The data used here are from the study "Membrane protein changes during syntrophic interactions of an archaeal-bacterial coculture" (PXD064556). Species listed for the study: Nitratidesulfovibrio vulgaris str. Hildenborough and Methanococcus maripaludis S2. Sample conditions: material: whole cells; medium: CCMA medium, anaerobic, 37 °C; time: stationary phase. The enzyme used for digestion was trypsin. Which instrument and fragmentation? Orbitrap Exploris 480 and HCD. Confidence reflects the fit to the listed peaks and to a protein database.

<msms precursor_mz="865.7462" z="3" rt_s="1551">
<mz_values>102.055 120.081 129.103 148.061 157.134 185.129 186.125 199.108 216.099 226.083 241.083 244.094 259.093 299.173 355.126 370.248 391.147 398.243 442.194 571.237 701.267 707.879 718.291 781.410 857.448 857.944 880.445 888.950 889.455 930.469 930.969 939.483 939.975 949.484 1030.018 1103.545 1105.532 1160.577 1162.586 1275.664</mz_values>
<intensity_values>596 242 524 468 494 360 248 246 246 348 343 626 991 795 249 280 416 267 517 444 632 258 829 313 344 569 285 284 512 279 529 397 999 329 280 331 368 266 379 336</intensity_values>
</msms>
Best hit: ALNVGKKEIMAEEFSETPTENEE (90%)
Mods: none | Formula: C110H175N27O43S | Monoisotopic mass: 2594.2058 Da | Precursor mass error: +4.2 ppm | Share of listed intensity explained: 63% | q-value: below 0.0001 | Protein match: CBS domain-containing protein (MMP1016, Q6LYH5) | Position in protein: 391-413 | Neutral mass: 2594.217 Da
Fragment annotation: y1 at 148.061; y3 at 391.147; y6 at 718.291; b2 at 185.129; b3 at 299.173; b4 at 398.243; b16^2 at 888.950; y2-18 at 259.093; y6-17 at 701.267; b17-18^2 at 930.469; b17-17^2 at 930.969; b19-17^2 at 1030.018; a2 at 157.134; a4 at 370.248; internal-GK at 186.125; internal-TP at 199.108; internal-EN-28 at 216.099; internal-EN-18 at 226.083; internal-EN at 244.094; internal-PTEN at 442.194; internal-PTENE at 571.237; imm(E) at 102.055; imm(F) at 120.081; b16^2 13C at 889.455